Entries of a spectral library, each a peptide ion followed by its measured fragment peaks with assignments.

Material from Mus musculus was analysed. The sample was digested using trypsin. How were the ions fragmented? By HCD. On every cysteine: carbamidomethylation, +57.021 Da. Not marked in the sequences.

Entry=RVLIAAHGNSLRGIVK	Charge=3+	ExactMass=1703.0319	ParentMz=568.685
"m/z (Th)","Abund","assignment"
"102.055","3",""
"110.072","100","imm. H"
"110.075","3",""
"129.066","4",""
"129.102","19","y1-H2O"
"130.086","24","y1-NH3"
"135.600","4",""
"135.605","3",""
"136.076","9",""
"147.113","32","y1"
"157.108","3",""
"163.276","3",""
"169.134","3",""
"171.077","2",""
"190.837","2",""
"195.088","3","HG internal"
"209.104","2","AH internal"
"211.156","3",""
"213.159","2","VL internal"
"240.098","3",""
"246.181","8","y2"
"293.122","2",""
"369.261","3","b3"
"381.242","8","b7(2+)"
"390.170","2",""
"406.111","2",""
"409.754","8","b8(2+)"
"449.600","4",""
"454.350","3","a4"
"477.628","9",""
"482.344","9","b4"
"486.962","3",""
"525.988","3",""
"536.356","3","b5-NH3"
"538.805","2",""
"540.816","12","y10(2+)"
"553.381","19","b5"
"562.678","3","parent-H2O(3+)"
"563.344","10",""
"586.344","5",""
"596.424","23","a6"
"624.372","3",""
"624.420","68","b6"
"644.411","8",""
"673.392","10","b13(2+)"
"697.408","2",""
"707.423","4",""
"715.937","10","y14-H2O(2+)"
"716.439","10","y14-H2O(2+) 13C"
"729.934","3","b14(2+)"
"755.966","2",""
"765.473","17","y15-H2O(2+)"
"772.500","3","y7"
"779.469","3","b15(2+)"
"779.965","3","b15(2+) 13C"
"815.471","9",""
"926.541","3","y9-NH3"
"943.569","39","y9"
"1163.597","3",""
"1173.326","3",""
"1330.367","3",""
"1461.896","3",""
"1745.203","3",""
"1748.018","3",""
END
Reliability: 99%